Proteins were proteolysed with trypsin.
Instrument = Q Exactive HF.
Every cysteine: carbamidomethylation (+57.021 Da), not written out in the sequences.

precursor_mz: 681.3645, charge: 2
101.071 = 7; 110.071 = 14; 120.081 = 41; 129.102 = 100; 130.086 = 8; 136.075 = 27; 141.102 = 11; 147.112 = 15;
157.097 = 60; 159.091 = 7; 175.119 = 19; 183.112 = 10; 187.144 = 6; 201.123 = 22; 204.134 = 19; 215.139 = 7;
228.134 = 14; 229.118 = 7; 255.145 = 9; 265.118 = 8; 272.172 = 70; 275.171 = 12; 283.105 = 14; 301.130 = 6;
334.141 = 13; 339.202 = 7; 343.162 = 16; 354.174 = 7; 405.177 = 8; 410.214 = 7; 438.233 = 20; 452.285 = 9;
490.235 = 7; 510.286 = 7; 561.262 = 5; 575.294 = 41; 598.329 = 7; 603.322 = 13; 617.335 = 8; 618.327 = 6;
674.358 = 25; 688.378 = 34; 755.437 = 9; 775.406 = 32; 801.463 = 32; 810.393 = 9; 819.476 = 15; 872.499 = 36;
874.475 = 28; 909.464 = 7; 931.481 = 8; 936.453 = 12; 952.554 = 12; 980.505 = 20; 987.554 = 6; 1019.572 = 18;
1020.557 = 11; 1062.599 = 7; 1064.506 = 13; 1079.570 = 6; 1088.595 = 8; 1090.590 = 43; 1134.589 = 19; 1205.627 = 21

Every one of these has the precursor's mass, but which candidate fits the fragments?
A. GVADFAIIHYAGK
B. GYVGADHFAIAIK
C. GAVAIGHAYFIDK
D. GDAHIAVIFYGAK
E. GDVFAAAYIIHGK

Candidate A.

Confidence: 99%
Annotation:
129.102	a2
157.097	b2
120.081	imm. F
575.294	y5
872.499	y8
688.378	y6
801.463	y7
136.075	imm. Y
674.358	b7
1205.627	y11
438.233	y4
204.134	y2
1134.589	y10
1019.572	y9
343.162	b4
147.112	y1
228.134	b3
110.071	imm. H
334.141	ADF internal
603.322	y11²⁺
275.171	y3
130.086	y1-NH3
405.177	ADFA internal
510.286	y9²⁺
490.235	b5
301.130	HY internal
561.262	b6